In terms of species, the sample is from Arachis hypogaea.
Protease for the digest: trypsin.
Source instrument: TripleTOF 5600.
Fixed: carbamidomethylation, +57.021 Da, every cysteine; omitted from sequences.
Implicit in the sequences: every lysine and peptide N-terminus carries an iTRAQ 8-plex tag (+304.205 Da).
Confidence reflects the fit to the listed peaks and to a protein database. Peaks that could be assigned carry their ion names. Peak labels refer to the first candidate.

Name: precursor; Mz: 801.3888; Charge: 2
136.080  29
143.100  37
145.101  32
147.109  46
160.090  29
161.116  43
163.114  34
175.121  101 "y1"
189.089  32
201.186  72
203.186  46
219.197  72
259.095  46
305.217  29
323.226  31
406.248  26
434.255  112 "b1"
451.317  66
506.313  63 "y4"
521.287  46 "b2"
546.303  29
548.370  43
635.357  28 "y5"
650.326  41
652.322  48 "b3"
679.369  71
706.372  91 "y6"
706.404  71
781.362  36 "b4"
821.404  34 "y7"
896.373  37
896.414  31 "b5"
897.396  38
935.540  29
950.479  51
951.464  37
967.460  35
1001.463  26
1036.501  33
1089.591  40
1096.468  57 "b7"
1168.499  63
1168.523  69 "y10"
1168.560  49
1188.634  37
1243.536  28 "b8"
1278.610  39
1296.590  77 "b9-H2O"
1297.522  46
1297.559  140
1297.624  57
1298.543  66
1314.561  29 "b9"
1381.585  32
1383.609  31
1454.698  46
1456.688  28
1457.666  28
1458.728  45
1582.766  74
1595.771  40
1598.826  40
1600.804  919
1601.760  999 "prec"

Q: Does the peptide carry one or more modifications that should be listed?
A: No modification to report.

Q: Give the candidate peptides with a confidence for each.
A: ESMEDAEFALR (99%)

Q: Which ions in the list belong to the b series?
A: b1, b2, b3, b4, b5, b7, b8 and b9.

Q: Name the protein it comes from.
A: RNA polymerase II-associated protein (DS421_19g651050, A0A6B9V986), residues 186 to 196; it is shared, with other genes numbering 2.

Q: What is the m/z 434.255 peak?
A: The peak at m/z 434.255 is assigned to b1, which represents the first residue (E), charge 1+.